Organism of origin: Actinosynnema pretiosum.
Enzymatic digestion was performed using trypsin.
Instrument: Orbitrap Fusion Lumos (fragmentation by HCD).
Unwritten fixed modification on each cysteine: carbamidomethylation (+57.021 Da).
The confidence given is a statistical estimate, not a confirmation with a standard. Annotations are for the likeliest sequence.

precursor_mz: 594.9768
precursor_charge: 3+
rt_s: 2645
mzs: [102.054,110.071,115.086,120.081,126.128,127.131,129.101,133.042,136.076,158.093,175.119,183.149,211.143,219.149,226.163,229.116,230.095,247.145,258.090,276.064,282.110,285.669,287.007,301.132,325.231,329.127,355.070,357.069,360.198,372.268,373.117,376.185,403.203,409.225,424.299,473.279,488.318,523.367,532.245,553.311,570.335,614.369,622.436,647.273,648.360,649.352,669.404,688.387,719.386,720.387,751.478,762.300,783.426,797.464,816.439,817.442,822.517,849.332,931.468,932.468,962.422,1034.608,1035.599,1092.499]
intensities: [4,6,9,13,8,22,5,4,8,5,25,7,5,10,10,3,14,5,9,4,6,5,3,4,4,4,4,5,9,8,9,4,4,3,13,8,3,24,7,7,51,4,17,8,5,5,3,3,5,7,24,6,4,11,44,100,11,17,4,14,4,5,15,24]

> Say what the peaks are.
y5 (570.335) | y1 (175.119) | immonium F (120.081) | y8 (797.464) | a2 (219.149) | y3 (360.198) | y4 (473.279) | immonium Y (136.076) | y5-NH3 (553.311) | y1-NH3 (158.093) | b2 (247.145) | y5^2+ (285.669) | b3 (376.185) | immonium E (102.054) | y6 (669.404)

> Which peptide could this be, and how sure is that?
FVEFYGSGVGAVPLANR
Assignment confidence: 0.99

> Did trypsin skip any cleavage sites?
None.